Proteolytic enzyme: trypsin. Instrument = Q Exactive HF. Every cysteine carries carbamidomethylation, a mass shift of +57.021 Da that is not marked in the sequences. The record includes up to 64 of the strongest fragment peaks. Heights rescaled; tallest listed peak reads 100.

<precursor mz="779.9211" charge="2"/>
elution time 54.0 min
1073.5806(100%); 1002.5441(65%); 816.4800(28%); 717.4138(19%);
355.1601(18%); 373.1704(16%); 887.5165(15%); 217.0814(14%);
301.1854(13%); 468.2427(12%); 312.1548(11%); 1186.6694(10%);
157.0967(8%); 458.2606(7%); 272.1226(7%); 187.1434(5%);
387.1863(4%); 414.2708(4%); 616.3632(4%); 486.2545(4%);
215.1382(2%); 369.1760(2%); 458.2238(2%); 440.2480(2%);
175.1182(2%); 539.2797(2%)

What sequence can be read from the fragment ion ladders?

In neutral form, the 2+ precursor at m/z 779.9211 has a mass of 1557.828 Da.

The y series goes from the C-terminus, and its starting value is water plus a proton (19.018):
y(n) 301.1854: +282.1676 = a stretch of undetermined residues
y(n) 414.2708: +113.0854 = L/I
y(n) 616.3632: +202.0924 = a mass that would fit A + M, or T + T
y(n) 717.4138: +101.0506 = T
y(n) 816.4800: +99.0662 = V
y(n) 887.5165: +71.0365 = A
y(n) 1002.5441: +115.0276 = D
y(n) 1073.5806: +71.0365 = A
y(n) 1186.6694: +113.0888 = L/I
Delta (MH+ - last y): 372.17 = a mass that would fit W + W

b series, reading in from the N-terminus, initial value a proton (1.007):
b(n) 157.0967: +156.0894 = a mass that would fit R, or G + V
b(n) 272.1226: +115.0259 = a mass that would fit D
b(n) 373.1704: +101.0478 = T
b(n) 486.2545: +113.0841 = L/I

These singly charged ions give only part of the sequence: {156.0894}{115.0259}TLADAVT{202.0924}L{282.1676}. L = Leu or Ile.

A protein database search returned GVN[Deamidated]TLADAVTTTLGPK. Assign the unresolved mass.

The gap of 156.0894 is GV, calculated 156.090.
The gap of 115.0259 is N[Deamidated], calculated 115.027.
The gap of 202.0924 is TT, calculated 202.095.
The gap of 282.1676 is GPK, calculated 282.169.
The peptide's calculated mass is 1557.825 Da.

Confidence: confident
Explained peaks: 157.0967 = b2, 187.1434 = internal TL-CO, 215.1382 = internal TL, 217.0814 = internal N[Deamidated]T, 272.1226 = b3, 301.1854 = y3, 355.1601 = b4-H2O, 373.1704 = b4, 387.1863 = internal DAVT, 414.2708 = y4, 458.2606 = a5, 468.2427 = b5-H2O, 486.2545 = b5, 539.2797 = b6-H2O, 616.3632 = y6, 717.4138 = y7, 816.4800 = y8, 887.5165 = y9, 1002.5441 = y10, 1073.5806 = y11, 1186.6694 = y12